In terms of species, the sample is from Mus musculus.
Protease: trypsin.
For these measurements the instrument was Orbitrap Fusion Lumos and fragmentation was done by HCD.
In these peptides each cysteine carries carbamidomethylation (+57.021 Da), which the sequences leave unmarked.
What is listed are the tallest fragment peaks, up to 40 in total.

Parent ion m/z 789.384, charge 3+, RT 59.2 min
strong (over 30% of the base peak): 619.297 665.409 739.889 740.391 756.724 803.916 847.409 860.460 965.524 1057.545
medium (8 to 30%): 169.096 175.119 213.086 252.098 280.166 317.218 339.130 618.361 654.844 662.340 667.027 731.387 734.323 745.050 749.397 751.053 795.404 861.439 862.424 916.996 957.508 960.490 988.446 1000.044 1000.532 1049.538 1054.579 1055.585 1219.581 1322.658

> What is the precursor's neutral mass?
2365.130 Da, i.e. (m/z − 1.00728) × 3.

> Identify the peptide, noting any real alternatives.
GPDS(+79.97)PLLQRPQHLIDQGQMR
Confidence in the match: near certain
Alternatives: n/a

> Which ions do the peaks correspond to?
m/z 965.524: y_16^2
m/z 619.297: y_5
m/z 1057.545: y_18-98^2
m/z 739.889: y_12^2
m/z 860.460: y_14^2
m/z 803.916: y_13^2
m/z 756.724: precursor-98^3
m/z 847.409: y_7
m/z 1322.658: y_11
m/z 339.130: b_4-98
m/z 916.996: y_15^2
m/z 734.323: y_6
m/z 960.490: y_8
m/z 1000.044: y_17-98^2
m/z 795.404: y_13-17^2
m/z 175.119: y_1
m/z 252.098: b_3-18
m/z 654.844: b_12-98^2
m/z 213.086: PD internal

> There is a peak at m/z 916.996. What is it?
m/z 916.996 is identified as y_15^2, representing the last 15 residues (LLQRPQHLIDQGQMR), charge 2+.

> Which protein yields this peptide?
Brefeldin A-inhibited guanine nucleotide-exchange protein 3 (Arfgef3, Q3UGY8), residues 2051 to 2070.